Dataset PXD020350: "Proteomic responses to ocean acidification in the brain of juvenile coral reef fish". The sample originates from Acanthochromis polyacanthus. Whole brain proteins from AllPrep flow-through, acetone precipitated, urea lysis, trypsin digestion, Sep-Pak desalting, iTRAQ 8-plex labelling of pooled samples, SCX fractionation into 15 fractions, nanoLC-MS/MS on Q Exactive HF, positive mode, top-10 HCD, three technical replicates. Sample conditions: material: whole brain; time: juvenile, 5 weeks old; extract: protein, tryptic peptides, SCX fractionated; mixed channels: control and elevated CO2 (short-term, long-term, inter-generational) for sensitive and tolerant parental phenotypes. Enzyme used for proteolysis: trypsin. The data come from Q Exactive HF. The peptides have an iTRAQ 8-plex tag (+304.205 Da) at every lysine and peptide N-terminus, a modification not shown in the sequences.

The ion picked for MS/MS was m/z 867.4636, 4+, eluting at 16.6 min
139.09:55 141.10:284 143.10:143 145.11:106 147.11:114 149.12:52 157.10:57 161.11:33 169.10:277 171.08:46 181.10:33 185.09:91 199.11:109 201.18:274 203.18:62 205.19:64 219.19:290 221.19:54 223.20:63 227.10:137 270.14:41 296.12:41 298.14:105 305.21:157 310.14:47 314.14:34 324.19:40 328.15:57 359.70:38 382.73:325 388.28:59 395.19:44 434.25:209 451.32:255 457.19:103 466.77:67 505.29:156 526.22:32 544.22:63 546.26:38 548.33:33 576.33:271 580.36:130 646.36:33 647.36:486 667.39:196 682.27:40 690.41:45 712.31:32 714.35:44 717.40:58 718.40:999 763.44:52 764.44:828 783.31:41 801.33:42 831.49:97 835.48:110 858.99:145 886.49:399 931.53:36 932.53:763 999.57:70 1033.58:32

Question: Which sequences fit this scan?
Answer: EAAAAPAPEATKPTEESSSTPAPSEK
Estimated confidence: 0.99

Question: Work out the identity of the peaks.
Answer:
  141.10 internal AP-CO
  157.10 internal PS-CO
  169.10 internal AP
  181.10 internal PT-H2O
  185.09 internal PS
  199.11 internal PT
  227.10 internal PE
  270.14 internal TPA
  296.12 internal PSE-H2O
  298.14 internal APE
  305.21 cleaved tag
  310.14 internal PTE-H2O
  314.14 internal PSE
  328.15 internal PTE
  382.73 y4(2+)
  434.25 b1
  451.32 y1
  457.19 internal PTEE
  466.77 y6(2+)
  505.29 b2
  544.22 internal PTEES
  548.33 a3
  576.33 b3
  580.36 y2
  647.36 b4
  667.39 y3
  690.41 a5
  718.40 b5
  764.44 y4
  831.49 internal PEATK
  835.48 y5
  858.99 b12(2+)
  886.49 b7
  932.53 y6
  1033.58 y7